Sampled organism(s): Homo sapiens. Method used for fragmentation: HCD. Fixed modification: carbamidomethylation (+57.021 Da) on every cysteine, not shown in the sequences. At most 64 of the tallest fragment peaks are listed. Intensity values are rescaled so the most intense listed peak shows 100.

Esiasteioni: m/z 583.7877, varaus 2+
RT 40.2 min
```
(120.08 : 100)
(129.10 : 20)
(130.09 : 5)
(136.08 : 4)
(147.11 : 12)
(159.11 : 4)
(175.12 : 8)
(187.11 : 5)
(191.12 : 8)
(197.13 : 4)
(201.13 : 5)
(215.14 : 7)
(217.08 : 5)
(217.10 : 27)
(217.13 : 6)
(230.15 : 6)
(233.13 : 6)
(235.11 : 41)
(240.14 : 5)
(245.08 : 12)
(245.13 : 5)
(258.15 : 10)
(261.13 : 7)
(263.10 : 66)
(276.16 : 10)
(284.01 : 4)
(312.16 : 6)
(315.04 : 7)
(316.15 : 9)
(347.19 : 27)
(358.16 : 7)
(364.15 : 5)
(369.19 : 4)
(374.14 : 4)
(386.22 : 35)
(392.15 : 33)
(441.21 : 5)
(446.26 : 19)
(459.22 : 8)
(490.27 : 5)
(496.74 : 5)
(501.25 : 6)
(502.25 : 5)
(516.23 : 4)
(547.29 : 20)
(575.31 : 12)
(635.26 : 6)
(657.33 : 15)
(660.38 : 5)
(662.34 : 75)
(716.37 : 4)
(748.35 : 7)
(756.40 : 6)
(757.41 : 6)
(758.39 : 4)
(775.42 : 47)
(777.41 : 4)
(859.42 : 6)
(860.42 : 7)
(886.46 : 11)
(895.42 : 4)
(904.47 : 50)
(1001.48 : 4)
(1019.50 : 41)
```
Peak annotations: 120.08 [imm F] | 662.34 [y6] | 263.10 [b2] | 904.47 [y8] | 775.42 [y7] | 1019.50 [y9] | 235.11 [a2] | 392.15 [b3] | 347.19 [y3] | 129.10 [y1-H2O] | 446.26 [y4] | 245.08 [internal-DE] | 575.31 [y5] | 147.11 [y1] | 886.46 [y8-H2O] | 258.15 [y2-H2O] | 276.16 [y2] | 316.15 [internal-SEV] | 358.16 [internal-DEL] | 501.25 [y9-H2O++] | 757.41 [y7-H2O] | 201.13 [internal-LS] | 217.08 [internal-SE] | 364.15 [a3] | 130.09 [y1-NH3] | 374.14 [b3-H2O] | 1001.48 [y9-H2O]
Call: FDELSEVAQ(+0.98)K
Confidence: 99%
Theoretical neutral mass: 1165.5503 Da | Mass error: +9.0 ppm | Matched intensity: 70% | Bonds covered: 9 of 9 | Source protein: Carboxypeptidase A2 (CPA2, P48052) | Residues: 326-335 | Protein's organism: Homo sapiens | Residues whose order the peaks leave open: none